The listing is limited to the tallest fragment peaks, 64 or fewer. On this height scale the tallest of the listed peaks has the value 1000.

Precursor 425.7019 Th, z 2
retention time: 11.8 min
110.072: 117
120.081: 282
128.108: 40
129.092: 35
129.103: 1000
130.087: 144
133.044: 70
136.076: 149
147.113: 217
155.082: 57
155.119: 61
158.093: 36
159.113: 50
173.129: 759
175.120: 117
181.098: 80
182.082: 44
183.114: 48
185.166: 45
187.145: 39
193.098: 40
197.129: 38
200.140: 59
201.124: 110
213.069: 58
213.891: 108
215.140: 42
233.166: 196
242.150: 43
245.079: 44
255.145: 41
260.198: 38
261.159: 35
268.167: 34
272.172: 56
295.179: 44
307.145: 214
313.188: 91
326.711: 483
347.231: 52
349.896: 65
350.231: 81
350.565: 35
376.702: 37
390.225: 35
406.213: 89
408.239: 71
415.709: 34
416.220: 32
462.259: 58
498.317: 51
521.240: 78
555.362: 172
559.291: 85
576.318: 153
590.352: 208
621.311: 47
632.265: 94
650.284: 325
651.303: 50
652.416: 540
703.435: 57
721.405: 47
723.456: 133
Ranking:
* SLEDVC(+57.02)K 99%
Elemental formula: C34H59N9O14S
Monoisotopic mass: 849.3902 Da
Precursor error: -1.1 ppm
Explained intensity: 39%
Protein match: Nop14-like (nop14, Q6DRP8)
Species: Danio rerio
Precursor neutral mass: 849.389 Da
Termini: one end was not made by the enzyme
Stretches of unproven order: S1-L2
Peak labels: 129.103 y1-H2O | 130.087 y1-NH3 | 133.044 imm(C(cam)) | 147.113 y1 | 173.129 a2 | 183.114 b2-H2O | 201.124 b2 | 307.145 y2 | 406.213 y3 | 521.240 y4 | 650.284 y5

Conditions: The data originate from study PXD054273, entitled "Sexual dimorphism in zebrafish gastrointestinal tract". The sample was prepared from Danio rerio. Experimental condition: material: gastrointestinal tract. The enzyme used for digestion was trypsin. The mass spectrometer used was Q Exactive HF, with HCD as the fragmentation method.